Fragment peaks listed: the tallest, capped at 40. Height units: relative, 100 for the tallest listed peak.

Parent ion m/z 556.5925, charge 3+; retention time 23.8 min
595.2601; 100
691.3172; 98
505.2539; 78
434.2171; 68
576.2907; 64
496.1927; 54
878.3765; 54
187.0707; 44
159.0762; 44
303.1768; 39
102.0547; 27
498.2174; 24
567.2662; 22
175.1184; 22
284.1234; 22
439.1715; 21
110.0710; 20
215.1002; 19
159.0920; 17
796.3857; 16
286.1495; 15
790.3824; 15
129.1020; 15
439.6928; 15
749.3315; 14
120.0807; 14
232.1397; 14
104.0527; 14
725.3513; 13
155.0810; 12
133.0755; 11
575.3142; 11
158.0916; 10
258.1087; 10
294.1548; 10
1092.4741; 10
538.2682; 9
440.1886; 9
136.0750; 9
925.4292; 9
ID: DWHGVPGQ[Deamidated]VDAAMAGR, 0.99
Elemental formula: C71H106N22O23S; Theoretical neutral mass: 1666.7522 Da; Precursor mass error: +2.1 ppm; Bonds covered: 12 of 15; Measured neutral mass: 1666.756 Da
Ions assigned:
595.2601: b5
691.3172: y7
505.2539: y5
434.2171: y4
576.2907: y6
496.1927: b4
878.3765: b8
187.0707: int GQ[Deamidated]
159.0762: int GQ[Deamidated]-CO
303.1768: y3
498.2174: int PGQ[Deamidated]VD
567.2662: a5
175.1184: y1
284.1234: int PGQ[Deamidated]
439.1715: b3
110.0710: immonium H
215.1002: int VD
159.0920: immonium W
286.1495: y3-NH3
790.3824: y8
439.6928: b8^2
749.3315: b7
232.1397: y2
104.0527: immonium M
155.0810: int PG
158.0916: y1-NH3
258.1087: int DAA
294.1548: int HGV
1092.4741: b10

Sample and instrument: Source species: Homo sapiens. Sample details: material: ancient tooth. The peptides come from proteins digested with trypsin. What were the spectra measured on? Orbitrap Exploris 480.